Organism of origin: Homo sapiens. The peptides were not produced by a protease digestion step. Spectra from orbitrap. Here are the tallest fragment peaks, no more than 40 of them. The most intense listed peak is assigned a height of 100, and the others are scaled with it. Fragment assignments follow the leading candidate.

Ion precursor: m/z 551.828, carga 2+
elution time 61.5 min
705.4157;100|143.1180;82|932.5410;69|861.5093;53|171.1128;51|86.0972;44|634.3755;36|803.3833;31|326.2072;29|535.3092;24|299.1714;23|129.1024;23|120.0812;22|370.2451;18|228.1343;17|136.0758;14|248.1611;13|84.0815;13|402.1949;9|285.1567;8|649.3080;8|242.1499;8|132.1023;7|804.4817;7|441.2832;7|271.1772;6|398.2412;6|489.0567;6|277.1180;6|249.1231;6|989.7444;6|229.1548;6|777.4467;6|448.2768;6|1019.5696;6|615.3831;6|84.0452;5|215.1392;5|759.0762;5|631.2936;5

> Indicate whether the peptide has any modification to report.
No, none to report.

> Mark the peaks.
[(84.0815, "K-17 immonium"), (86.0972, "L/I immonium"), (129.1024, "y1-18"), (143.1180, "a2"), (171.1128, "b2"), (215.1392, "internal IT"), (228.1343, "internal AGV"), (242.1499, "b3"), (248.1611, "y2"), (271.1772, "a4"), (299.1714, "b4"), (370.2451, "a5"), (398.2412, "b5"), (448.2768, "y4"), (535.3092, "y5"), (634.3755, "y6"), (705.4157, "y7"), (804.4817, "y8"), (861.5093, "y9"), (932.5410, "y10")]

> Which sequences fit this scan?
GIAGVAVSSITK
Conf.: high, 99%